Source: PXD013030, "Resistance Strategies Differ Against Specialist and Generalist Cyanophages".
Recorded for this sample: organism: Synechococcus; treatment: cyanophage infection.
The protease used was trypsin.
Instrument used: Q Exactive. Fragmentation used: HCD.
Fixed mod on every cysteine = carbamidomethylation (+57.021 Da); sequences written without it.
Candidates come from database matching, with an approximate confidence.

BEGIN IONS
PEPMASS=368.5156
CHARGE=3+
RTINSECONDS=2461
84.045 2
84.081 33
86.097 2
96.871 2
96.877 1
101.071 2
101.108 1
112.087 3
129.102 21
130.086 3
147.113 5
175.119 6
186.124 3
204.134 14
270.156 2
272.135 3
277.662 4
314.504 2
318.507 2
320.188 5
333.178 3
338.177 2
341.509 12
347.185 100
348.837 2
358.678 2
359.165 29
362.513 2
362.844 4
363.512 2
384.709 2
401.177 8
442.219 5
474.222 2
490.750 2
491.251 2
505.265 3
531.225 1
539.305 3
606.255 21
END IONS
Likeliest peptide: RDEM(ox)PQRR
ID confidence: 0.90
Other contenders: none
Molecular formula: C42H74N18O15S; Monoisotopic mass: 1102.5302 Da; Matched intensity: 44%; Backbone bonds with an ion: 4 of 7
Ions assigned:
mz,ion
84.045,Imm-E-H2O
101.071,Imm-Q
112.087,Imm-R-NH3
175.119,y1
270.156,y4-NH3 2+
272.135,b2
347.185,precursor-CH4SO 3+
362.513,precursor-H2O 3+
362.844,precursor-NH3 3+
401.177,b3
442.219,y7-CH4SO 2+
474.222,y7 2+
539.305,y4-NH3